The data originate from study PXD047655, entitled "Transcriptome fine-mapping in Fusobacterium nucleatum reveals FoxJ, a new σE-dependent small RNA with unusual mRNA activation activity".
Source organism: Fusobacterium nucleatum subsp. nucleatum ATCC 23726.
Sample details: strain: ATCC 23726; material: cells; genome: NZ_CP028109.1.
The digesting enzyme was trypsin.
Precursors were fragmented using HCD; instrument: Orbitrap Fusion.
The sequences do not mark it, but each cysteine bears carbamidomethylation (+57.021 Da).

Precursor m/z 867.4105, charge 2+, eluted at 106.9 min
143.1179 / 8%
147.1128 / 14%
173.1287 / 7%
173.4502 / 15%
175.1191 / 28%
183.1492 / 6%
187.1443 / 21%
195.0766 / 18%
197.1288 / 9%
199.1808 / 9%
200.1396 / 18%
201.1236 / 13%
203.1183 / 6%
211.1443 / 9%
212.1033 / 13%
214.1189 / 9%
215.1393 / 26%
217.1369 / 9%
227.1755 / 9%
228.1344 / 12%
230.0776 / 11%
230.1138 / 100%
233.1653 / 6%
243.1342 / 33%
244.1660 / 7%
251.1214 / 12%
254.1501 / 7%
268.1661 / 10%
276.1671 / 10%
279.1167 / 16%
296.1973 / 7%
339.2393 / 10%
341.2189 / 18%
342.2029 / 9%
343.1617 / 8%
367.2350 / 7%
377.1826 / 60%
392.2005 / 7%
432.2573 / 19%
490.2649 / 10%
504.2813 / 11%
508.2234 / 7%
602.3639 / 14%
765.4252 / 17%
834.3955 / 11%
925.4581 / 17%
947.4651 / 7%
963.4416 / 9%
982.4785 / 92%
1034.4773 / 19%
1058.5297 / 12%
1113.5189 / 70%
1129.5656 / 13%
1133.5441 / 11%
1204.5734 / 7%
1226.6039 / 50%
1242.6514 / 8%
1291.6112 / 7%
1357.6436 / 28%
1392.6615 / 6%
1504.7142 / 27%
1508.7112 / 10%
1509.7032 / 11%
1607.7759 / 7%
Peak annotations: 175.1191 = y1 +R, 276.1671 = y2 +T, 432.2573 = y4 +GV, 602.3639 = y6 +GI, 765.4252 = y7 +Y, 925.4581 = y8 +C, 982.4785 = y9 +G, 1113.5189 = y10 +M, 1226.6039 = y11 +L, 1357.6436 = y12 +M, 1504.7142 = y13 +F, 230.1138 = b2 +TQ, 377.1826 = b3 +F, 508.2234 = b4 +M, 212.1033 = b2-H2O, 173.1287 = internal-VT-CO, 201.1236 = internal-VT, 228.1344 = internal-GIG, 251.1214 = internal-FM-CO, 279.1167 = internal-FM, 392.2005 = internal-FML
Top hit: TQFMLMGCYGIGVTR
Estimated probability: 0.99
Modified residues: only the fixed ones
Elemental formula: C75H120N20O21S3
Matched intensity: 56%
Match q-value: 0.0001
Protein match: Proline--tRNA ligase (proS, Q8RIE2)
Species: Fusobacterium nucleatum
Observed mass: 1732.806 Da
Probable second peptide in the scan: NDITSAVAEGSADISER/2 at m/z 867.92, with 230.0776 = b2, 343.1617 = b3, 504.2813 = y4, 834.3955 = y8, 963.4416 = y9, 1034.4773 = y10, 1133.5441 = y11, 1291.6112 = y13, 1392.6615 = y14